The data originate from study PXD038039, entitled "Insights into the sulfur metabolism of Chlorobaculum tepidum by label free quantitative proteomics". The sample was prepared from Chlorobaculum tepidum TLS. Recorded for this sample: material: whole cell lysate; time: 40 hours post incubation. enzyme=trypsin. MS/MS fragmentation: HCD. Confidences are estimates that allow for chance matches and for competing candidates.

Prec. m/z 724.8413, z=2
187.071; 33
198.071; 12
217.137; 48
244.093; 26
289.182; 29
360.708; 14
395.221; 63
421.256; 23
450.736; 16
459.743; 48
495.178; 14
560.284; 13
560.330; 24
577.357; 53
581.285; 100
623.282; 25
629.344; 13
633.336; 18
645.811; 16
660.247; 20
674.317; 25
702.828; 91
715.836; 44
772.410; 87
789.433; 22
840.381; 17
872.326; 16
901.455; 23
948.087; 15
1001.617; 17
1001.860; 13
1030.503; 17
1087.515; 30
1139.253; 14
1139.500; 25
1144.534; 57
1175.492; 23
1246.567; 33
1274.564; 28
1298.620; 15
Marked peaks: 187.071 = internal-GE; 244.093 = internal-GEG; 395.221 = y(6)++; 421.256 = y(3)+; 450.736 = y(7)-H2O++; 459.743 = y(7)++; 560.330 = y(4)-NH3+; 577.357 = y(4)+; 581.285 = y(10)++; 645.811 = y(11)++; 660.247 = b(7)+; 674.317 = y(12)++; 715.836 = p-H2O++; 772.410 = y(6)-NH3+; 789.433 = y(6)+; 872.326 = b(9)+; 901.455 = y(7)-NH3+; 1030.503 = y(8)-NH3+; 1087.515 = y(9)-NH3+; 1144.534 = y(10)-NH3+; 1175.492 = b(11)+; 1246.567 = a(12)+; 1274.564 = b(12)+
Best candidate: TGEGGEEPDRFVR (99%)
Mods: none; Formula: C60H93N19O23; Monoisotopic mass: 1447.6692 Da; Error: -0.8 ppm; Matched intensity: 68%; Bonds covered: 9 of 12; Organism: Chlorobaculum tepidum; Peptide ends: one end was not made by the enzyme; Order not shown by the fragments: G4-E6, P8-D9